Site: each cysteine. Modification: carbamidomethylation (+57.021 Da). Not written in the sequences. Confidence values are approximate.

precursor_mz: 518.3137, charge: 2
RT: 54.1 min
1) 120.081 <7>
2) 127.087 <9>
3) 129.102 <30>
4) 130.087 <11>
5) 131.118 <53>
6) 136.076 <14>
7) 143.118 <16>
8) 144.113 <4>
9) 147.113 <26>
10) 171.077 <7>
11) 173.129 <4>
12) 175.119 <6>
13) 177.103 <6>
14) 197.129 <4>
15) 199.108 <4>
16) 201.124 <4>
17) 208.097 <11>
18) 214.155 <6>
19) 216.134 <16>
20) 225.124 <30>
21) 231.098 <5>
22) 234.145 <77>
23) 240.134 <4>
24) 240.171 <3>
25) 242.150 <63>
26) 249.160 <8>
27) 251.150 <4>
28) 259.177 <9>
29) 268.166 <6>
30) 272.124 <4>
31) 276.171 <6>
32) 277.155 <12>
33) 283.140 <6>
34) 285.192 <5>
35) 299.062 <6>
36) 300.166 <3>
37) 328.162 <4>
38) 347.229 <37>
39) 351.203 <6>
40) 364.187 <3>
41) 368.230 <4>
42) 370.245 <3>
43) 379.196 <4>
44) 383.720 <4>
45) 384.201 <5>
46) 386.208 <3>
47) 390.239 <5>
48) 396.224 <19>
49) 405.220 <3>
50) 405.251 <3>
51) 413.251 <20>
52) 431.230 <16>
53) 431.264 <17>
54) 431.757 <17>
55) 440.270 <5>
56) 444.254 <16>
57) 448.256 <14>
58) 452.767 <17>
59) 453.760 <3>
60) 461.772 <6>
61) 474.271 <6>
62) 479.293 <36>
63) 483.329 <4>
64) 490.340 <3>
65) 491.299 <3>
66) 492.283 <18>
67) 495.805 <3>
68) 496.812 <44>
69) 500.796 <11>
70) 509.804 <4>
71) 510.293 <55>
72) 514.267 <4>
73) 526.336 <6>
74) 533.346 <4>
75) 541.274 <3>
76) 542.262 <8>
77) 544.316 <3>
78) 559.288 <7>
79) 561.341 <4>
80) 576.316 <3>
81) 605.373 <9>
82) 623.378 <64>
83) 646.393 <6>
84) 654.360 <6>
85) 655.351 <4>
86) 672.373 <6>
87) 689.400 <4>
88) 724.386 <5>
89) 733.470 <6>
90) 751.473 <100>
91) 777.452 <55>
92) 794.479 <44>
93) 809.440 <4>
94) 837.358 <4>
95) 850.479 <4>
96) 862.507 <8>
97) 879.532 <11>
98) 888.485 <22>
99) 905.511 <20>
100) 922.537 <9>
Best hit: LQK[Carbamyl]LYISK
Chance of being right: 0.90
Other candidates: none in contention
Mods: carbamylation on K3
Formula: C48H82N12O13
Theoretical neutral mass: 1034.6124 Da
Error: +0.4 ppm
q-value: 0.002
Organism: Homo sapiens
Neutral mass: 1034.613 Da
Order not shown by the fragments: none
Fragment ions: y1 147.11 | y2 234.15 | y3 347.23 | y4 510.29 | y5 623.38 | y6 794.48 | y7 922.54 | y7++ 461.77 | b2 242.15 | b3 413.25 | b4 526.34 | b5 689.40 | y1-H2O 129.10 | y1-NH3 130.09 | y2-H2O 216.13 | y4-H2O 492.28 | y5-H2O 605.37 | y6-NH3 777.45 | y7-NH3 905.51 | y7-H2O++ 452.77 | b2-NH3 225.12 | b3-NH3 396.22 | b5-NH3 672.37 | a2 214.16 | prec-NH3++ 509.80 | internal-IS-CO 173.13 | internal-IS 201.12 | internal-LY-CO 249.16 | internal-LY 277.16 | internal-K[Carbamyl]L 285.19 | internal-QK[Carbamyl] 300.17 | internal-YIS 364.19 | internal-LYI 390.24 | internal-K[Carbamyl]LY 448.26 | internal-K[Carbamyl]LYI 561.34 | internal-QK[Carbamyl]LY 576.32 | immonium Y 136.08

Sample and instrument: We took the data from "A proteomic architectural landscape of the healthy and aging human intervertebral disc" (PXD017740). This sample is of Homo sapiens origin. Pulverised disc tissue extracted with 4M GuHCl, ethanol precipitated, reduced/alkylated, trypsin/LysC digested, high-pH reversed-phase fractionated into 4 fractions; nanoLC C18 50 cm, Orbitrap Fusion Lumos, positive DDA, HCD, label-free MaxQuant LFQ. Experimental condition: material: intervertebral disc; extract: 4M guanidine hydrochloride extract, tryptic peptides; fraction: high pH reversed-phase fraction 2. The digestion used trypsin. Instrument = Orbitrap Fusion Lumos; fragmentation = HCD.